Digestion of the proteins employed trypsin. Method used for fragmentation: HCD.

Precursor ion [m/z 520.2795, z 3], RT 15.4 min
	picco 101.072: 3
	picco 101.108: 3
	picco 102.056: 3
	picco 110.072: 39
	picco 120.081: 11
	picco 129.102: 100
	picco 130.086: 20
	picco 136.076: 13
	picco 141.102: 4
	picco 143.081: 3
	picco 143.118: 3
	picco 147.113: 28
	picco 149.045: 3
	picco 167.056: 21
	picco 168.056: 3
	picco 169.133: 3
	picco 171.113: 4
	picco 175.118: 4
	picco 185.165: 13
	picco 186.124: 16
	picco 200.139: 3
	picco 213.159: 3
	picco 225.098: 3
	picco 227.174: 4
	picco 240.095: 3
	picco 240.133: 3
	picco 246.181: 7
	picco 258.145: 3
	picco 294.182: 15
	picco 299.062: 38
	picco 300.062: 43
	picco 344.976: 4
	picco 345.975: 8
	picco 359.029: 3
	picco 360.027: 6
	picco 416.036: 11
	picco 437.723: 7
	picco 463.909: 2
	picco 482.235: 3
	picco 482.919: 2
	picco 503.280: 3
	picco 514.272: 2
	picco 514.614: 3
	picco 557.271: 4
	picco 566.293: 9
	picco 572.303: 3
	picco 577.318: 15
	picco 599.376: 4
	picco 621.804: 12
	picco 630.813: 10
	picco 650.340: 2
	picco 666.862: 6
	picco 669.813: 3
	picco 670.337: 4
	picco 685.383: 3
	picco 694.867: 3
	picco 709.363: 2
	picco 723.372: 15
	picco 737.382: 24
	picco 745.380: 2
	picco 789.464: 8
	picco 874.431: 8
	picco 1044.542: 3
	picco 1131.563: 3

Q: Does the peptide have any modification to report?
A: No modifications to list.

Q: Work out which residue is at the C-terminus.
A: K = lysine.

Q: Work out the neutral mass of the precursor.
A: 1557.817 Da, i.e. (m/z − 1.00728) × 3.

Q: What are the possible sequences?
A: LGKESGLHSFEQVK, probability 99%

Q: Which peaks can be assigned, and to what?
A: y1+ at 147.113 | y2+ at 246.181 | y4+ at 503.280 | y5+ at 650.340 | y6+ at 737.382 | y7+ at 874.431 | y7++ at 437.723 | y9+ at 1044.542 | y10+ at 1131.563 | y10++ at 566.293 | y11++ at 630.813 | y12++ at 694.867 | y13++ at 723.372 | b2+ at 171.113 | b5++ at 258.145 | b6+ at 572.303 | b7+ at 685.383 | y1-H2O+ at 129.102 | y1-NH3+ at 130.086 | y11-H2O++ at 621.804 | b3-H2O++ at 141.102 | a2+ at 143.118 | precursor-H2O+++ at 514.272 | Imm-Q at 101.072 | Imm-K at 101.108 | Imm-E at 102.056 | Imm-H at 110.072 | Imm-F at 120.081

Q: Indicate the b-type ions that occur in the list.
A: b2, b5, b6 and b7.

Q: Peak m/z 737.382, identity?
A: m/z 737.382 is assigned as y6+, that is, the last 6 residues (SFEQVK), charge 1+.

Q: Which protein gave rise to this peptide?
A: Long-chain-fatty-acid--CoA ligase 6 (ACSL6, Q9UKU0), residues 641 to 654.

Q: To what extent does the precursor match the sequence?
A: Calculated m/z 520.2790 implies an error of +1.0 ppm.